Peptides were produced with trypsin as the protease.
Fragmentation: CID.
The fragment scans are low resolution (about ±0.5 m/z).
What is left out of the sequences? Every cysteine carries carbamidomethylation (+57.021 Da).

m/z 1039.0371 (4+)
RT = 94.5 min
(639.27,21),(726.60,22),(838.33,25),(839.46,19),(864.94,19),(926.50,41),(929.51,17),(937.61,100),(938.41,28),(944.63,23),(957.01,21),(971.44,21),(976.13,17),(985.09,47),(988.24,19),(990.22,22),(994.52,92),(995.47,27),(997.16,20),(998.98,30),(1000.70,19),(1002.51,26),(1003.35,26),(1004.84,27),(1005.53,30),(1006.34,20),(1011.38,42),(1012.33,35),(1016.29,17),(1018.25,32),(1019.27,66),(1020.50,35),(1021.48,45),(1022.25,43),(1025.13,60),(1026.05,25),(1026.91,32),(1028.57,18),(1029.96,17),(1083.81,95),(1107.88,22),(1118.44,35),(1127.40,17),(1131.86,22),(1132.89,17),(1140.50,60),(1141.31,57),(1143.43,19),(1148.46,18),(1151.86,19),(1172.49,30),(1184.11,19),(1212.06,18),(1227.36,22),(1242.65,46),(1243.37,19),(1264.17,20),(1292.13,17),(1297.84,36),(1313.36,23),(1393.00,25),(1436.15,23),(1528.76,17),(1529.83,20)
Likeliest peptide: DVNVPVVGGHAGVTILPLLSQVNPPCSFTSEEISYLTSR [90%]
Formula: C184H294N48O59S | Calculated monoisotopic mass: 4152.1201 Da | Bond coverage: 8 of 38 | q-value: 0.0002 | Neutral mass: 4152.119 Da | Residues whose order the peaks leave open: D1-V4, P5-L16, P17-L19, Q21-V22, P24-I33, Y35-R39
Fragment matches: 639.27 y5; 726.60 y6; 926.50 b19++; 937.61 y16++; 994.52 y17++; 1028.57 b11-NH3; 1083.81 b22++; 1107.88 y19++; 1131.86 b23-H2O++; 1140.50 b23++; 1151.86 y20++; 1242.65 y35+++; 1313.36 y23++; 1528.76 b16 or b30++